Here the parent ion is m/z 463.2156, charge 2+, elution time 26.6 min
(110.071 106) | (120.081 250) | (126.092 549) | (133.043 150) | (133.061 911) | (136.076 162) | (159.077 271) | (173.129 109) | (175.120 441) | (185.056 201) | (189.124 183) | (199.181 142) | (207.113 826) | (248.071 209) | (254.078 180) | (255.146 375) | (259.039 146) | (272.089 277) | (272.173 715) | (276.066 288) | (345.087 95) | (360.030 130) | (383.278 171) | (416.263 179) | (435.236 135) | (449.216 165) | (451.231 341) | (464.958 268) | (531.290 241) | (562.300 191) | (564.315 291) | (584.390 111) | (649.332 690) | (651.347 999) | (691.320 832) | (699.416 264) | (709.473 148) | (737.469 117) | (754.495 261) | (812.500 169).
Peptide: SFC[Carbamidomethyl]DQIR
Match probability: 0.95
Modified residues: carbamidomethylation on C3 | Elemental formula: C38H60N12O13S | Precursor mass error: +4.6 ppm | Share of listed intensity explained: 24% | Bond coverage: 4 of 6 | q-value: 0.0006 | Source protein: Regulator of V-ATPase in vacuolar membrane protein 2 (RAV2, Q03956) | Position in protein: 239-245 | Taxon: Saccharomyces cerevisiae | Measured neutral mass: 924.417 Da
Ions assigned: y5 691.320, a2 207.113, y1 175.120, immonium F 120.081, y4 531.290, y3 416.263, immonium C(cam) 133.043

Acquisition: Biological source: Saccharomyces cerevisiae. Sample conditions: material: cells; medium: medium lacking leucine and uracil. Protease used: trypsin. Acquisition: HCD on Orbitrap Eclipse.